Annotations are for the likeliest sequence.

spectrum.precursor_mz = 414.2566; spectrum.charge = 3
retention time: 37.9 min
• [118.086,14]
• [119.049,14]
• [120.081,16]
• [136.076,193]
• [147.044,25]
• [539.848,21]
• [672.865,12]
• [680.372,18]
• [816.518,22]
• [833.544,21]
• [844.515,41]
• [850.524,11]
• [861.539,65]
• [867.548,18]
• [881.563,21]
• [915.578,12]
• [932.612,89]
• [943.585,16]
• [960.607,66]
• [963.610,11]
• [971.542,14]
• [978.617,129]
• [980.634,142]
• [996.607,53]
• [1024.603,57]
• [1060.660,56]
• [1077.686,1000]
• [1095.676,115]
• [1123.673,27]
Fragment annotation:
118.086 → y1
867.548 → y7
980.634 → y8
1077.686 → y9
1024.603 → b8
1123.673 → b9
850.524 → y7-NH3
963.610 → y8-NH3
1060.660 → y9-NH3
996.607 → a8
1095.676 → a9
136.076 → immonium Y
Peptide candidates: {"YPLQRRPLVV": 0.99}
Explained intensity: 74%
Bond coverage: 5 of 9
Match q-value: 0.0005
From protein: Semaphorin-3F (SEMA3F, Q13275)
Location: 446-455
Organism: Homo sapiens
Precursor neutral mass: 1239.748 Da

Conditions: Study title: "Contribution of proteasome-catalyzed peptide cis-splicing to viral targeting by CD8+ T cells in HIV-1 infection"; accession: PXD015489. The sample derives from Homo sapiens. Sample details: strain: C8166; material: T cell line cells; treatment: uninfected; extract: HLA class I-bound peptides (W6/32 immunoprecipitation). No digest: the peptides were measured without adding a protease. These spectra were measured on Orbitrap Fusion Lumos.